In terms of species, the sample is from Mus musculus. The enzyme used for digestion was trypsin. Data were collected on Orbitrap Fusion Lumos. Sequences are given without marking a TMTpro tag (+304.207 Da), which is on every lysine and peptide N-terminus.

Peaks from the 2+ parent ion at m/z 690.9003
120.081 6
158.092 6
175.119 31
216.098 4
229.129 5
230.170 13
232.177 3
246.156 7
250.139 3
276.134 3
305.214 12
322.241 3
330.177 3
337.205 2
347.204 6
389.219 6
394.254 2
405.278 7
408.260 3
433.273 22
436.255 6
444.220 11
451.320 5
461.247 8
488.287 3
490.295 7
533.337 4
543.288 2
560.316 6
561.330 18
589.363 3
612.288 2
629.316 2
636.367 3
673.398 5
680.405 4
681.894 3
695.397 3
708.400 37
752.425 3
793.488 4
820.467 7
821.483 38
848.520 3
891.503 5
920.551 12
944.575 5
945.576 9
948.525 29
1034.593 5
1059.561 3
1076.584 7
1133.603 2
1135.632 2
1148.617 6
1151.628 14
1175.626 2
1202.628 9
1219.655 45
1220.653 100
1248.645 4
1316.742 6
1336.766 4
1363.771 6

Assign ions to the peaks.
120.081 [F immonium], 158.092 [y1-NH3+], 175.119 [y1+], 216.098 [NT internal], 229.129 [y2-NH3+], 246.156 [y2+], 276.134 [GAF internal], 305.214 [whole tag], 330.177 [y3-NH3+], 337.205 [y6++], 347.204 [y3+], 389.219 [GAFL internal], 405.278 [a1+], 433.273 [b1+], 444.220 [y4-NH3+], 461.247 [y4+], 490.295 [b2+], 533.337 [a3+], 543.288 [y5-NH3+], 560.316 [y5+], 561.330 [b3+], 673.398 [y6+], 680.405 [a4+], 681.894 [precursor-H2O++], 708.400 [b4+], 793.488 [a5+], 820.467 [y7+], 821.483 [b5+], 891.503 [y8+], 920.551 [b6+], 948.525 [y9+], 1034.593 [b7+], 1135.632 [b8+]

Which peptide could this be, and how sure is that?
QGAFLVNTAR - confident

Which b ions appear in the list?
b1, b2, b3, b4, b5, b6, b7 and b8.

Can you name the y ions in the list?
y1, y2, y3, y4, y5, y6, y7, y8 and y9.